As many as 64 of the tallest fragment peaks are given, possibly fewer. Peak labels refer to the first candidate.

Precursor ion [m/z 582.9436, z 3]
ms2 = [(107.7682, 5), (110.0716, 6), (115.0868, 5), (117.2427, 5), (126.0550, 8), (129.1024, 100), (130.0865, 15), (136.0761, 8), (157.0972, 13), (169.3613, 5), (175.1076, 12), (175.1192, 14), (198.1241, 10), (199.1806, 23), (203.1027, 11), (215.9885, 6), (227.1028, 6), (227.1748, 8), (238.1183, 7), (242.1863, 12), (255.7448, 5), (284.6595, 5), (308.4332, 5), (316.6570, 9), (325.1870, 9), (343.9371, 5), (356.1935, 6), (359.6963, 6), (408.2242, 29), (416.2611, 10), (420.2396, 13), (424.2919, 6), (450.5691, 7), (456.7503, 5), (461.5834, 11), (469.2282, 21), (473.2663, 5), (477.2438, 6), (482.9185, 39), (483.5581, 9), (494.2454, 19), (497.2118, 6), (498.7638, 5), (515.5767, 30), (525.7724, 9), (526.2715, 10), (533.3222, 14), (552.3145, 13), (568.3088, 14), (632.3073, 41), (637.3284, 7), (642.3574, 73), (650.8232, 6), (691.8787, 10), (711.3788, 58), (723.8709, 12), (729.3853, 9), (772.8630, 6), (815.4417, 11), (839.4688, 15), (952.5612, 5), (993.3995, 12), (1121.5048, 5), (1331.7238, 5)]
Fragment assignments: no ion series assigned
Likeliest peptide: unidentified

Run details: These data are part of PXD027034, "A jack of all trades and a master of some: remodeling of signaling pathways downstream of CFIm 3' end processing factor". Species sampled: Homo sapiens. Instrument used: Q Exactive HF.